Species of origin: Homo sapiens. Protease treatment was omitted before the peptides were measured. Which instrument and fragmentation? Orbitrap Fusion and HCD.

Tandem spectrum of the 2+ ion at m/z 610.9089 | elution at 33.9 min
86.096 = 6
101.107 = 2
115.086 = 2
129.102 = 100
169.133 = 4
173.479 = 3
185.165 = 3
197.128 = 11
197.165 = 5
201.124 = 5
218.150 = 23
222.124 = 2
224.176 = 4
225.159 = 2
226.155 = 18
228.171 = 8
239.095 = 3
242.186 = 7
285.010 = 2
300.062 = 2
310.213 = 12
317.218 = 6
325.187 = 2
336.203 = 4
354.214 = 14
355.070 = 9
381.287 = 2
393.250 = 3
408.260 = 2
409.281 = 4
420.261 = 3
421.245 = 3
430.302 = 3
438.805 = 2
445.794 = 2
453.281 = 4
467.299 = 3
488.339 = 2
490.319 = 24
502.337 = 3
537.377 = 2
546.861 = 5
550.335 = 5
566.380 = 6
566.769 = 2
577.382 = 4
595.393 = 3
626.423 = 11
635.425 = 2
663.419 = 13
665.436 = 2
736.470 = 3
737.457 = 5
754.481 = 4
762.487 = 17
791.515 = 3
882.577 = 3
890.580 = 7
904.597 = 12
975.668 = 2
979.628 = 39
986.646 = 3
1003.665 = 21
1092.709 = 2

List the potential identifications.
  KLPKQPVIVKA (99%)

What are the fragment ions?
86.096 L/I immonium
101.107 a1+
169.133 PV-CO internal
197.128 PV internal
201.124 y2-NH3+
218.150 y2+
224.176 b2-H2O+
225.159 b2-NH3+
226.155 PK internal
228.171 VK internal
242.186 b2+
310.213 PVI internal
317.218 y3+
325.187 QPV internal
354.214 PKQ internal
409.281 PVIV internal
430.302 y4+
453.281 KQPV internal
467.299 LPKQ internal
490.319 y9++
502.337 b9++
537.377 PVIVK internal
546.861 y10++
550.335 PKQPV internal
566.380 b10++
577.382 b5-H2O+
595.393 b5+
626.423 y6+
663.419 PKQPVI internal
737.457 y7-NH3+
754.481 y7+
791.515 b7+
882.577 y8+
904.597 b8+
975.668 a9+
979.628 y9+
986.646 b9-NH3+
1003.665 b9+
1092.709 y10+